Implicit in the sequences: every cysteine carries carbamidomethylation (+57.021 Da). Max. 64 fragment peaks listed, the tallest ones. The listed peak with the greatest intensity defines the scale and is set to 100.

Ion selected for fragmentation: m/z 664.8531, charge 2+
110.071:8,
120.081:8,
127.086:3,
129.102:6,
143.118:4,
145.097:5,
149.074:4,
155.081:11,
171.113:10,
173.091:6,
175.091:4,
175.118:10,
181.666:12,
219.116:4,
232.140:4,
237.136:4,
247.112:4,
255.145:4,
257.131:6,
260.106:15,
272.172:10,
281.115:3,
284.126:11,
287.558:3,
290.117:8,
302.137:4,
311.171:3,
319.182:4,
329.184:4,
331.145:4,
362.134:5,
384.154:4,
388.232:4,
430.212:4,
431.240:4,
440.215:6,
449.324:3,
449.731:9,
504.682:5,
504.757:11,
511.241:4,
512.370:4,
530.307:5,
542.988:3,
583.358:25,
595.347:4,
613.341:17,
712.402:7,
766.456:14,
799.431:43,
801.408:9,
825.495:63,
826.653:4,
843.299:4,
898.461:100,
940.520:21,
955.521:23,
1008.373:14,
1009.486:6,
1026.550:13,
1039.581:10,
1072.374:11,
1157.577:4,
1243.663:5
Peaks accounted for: 145.097: a2; 155.081: b2-H2O; 173.091: b2; 175.118: y1; 255.145: y2-NH3; 272.172: y2; 284.126: b3-H2O; 302.137: b3; 511.241: b6-H2O; 583.358: y5; 712.402: y6; 799.431: y7; 955.521: y9; 1026.550: y10
Suggested sequence: ATEAGVSEPTLPR with an M+1 precursor (confidence 0.90); alternatively AAM(+15.99)VDPVVVAANR (confidence 0.10)
More than one sequence is compatible with the scan.
Mods: none
Monoisotopic mass: 1326.6779 Da
Bonds covered: 8 of 12
Residues the ladder does not order: A1-T2, G5-V6, P9-L11
Another precursor seems to contribute: VAMQPGMPQGVGR [z=2] - 171.113: b2; 232.140: y2; 388.232: y4; 430.212: b4; 613.341: y6; 801.408: y8; 898.461: y9

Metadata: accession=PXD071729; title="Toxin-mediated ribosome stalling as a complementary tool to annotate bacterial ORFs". The sample was obtained from Mycobacterium tuberculosis H37Rv. Proteolytic enzyme: trypsin. MS used: Orbitrap Eclipse.